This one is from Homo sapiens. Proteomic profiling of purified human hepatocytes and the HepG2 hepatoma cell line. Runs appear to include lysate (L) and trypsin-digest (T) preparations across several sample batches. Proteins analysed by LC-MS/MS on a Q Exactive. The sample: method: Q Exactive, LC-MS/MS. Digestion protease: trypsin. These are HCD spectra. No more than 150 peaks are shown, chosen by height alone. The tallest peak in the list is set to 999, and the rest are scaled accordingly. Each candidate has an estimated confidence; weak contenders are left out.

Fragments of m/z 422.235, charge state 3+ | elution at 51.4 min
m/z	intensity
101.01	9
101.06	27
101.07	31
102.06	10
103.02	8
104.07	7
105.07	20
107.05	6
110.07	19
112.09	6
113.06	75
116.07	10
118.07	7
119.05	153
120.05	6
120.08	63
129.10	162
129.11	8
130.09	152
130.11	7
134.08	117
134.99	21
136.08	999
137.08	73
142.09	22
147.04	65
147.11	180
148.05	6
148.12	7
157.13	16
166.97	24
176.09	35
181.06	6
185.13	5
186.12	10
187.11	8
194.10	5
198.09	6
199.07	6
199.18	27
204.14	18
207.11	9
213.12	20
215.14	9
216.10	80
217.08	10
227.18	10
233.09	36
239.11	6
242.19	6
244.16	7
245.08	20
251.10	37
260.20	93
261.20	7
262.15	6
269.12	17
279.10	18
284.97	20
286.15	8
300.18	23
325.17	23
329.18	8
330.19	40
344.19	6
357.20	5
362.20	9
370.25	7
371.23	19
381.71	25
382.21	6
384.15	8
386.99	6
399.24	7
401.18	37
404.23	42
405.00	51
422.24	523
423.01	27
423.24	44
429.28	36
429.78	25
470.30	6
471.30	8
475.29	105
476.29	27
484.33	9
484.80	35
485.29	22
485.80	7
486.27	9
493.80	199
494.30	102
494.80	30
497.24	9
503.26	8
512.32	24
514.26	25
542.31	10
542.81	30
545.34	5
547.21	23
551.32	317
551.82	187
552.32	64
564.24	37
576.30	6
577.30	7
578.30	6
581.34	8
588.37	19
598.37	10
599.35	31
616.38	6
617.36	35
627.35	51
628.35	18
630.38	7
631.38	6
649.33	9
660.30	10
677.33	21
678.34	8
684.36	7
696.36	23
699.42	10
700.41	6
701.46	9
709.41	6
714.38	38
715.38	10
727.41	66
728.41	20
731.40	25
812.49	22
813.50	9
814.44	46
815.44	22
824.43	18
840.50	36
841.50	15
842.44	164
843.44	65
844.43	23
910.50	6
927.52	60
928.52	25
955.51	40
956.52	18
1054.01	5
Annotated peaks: imm(Q) 101.07, imm(E) 102.06, imm(R-NH3) 112.09, y1-H2O 129.10, y1-NH3 130.09, y1-H2O 13C 130.11, imm(Y) 136.08, imm(Y) 13C 137.08, y1 147.11, y1 13C 148.12, internal SQ-H2O 198.09, internal LI-CO 199.18, internal SQ 216.10, internal DE-CO 217.08, internal LI 227.18, y2-H2O 242.19, internal DE 245.08, a2 251.10, y2 260.20, y2 13C 261.20, b2 279.10, internal ER 286.15, internal ISQ 329.18, y3-H2O 370.25, y3-NH3 371.23, internal ERL 399.24, internal DER 401.18, y7++ 429.28, y7++ 13C 429.78, internal RLIS 470.30, y4 475.29, y4 13C 476.29, y8-H2O++ 484.80, y8++ 493.80, y8++ 13C 494.30, y8++ 13C2 494.80, internal ERLI 512.32, internal DERL 514.26, y9-H2O++ 542.31, b4-NH3 547.21, y9++ 551.32, y9++ 13C 551.82, y9++ 13C2 552.32, b4 564.24, y5 588.37, a5 649.33, b5-NH3 660.30, b5 677.33, b5 13C 678.34, y6 701.46
Proposed peptides: {"YDERLISQIK": "99%"}
PTMs: none
Theoretical neutral mass: 1263.6823 Da
Share of listed intensity explained: 54%
Species: Homo sapiens
Precursor neutral mass: 1263.683 Da